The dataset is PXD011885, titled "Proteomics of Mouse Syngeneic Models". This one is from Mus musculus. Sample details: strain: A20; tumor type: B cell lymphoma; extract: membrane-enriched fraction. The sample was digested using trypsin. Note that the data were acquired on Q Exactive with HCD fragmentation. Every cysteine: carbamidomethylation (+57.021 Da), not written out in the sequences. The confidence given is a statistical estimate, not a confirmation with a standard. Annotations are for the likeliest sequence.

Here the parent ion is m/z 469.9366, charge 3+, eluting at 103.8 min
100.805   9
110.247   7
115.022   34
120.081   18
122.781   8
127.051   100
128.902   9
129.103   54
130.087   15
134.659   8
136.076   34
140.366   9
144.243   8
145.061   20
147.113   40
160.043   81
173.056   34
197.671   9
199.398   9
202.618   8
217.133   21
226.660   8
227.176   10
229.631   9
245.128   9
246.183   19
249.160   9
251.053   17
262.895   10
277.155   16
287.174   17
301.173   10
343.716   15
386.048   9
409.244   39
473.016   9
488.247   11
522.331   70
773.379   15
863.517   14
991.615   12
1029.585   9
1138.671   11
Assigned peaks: 120.081: immonium F | 129.103: y1-H2O | 130.087: y1-NH3 | 136.076: immonium Y | 145.061: a2 | 147.113: y1 | 173.056: b2 | 246.183: y2 | 409.244: y3 | 488.247: DPFK internal | 522.331: y4 | 773.379: b7 | 863.517: y7 | 991.615: y8 | 1138.671: y9
Proposed peptide: GDPFKDIILYVK (confidence 0.99)
Modifications: none
Monoisotopic mass: 1406.7810 Da
Precursor mass error: +5.0 ppm
Explained intensity: 46%
Bonds covered: 9 of 11
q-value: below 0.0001
Protein: eIF5-mimic protein 2 (Bzw1, Q9CQC6)
Residues: 268-279
Protein's organism: Mus musculus
Precursor neutral mass: 1406.788 Da
Stretches of unproven order: G1-D2, D6-I7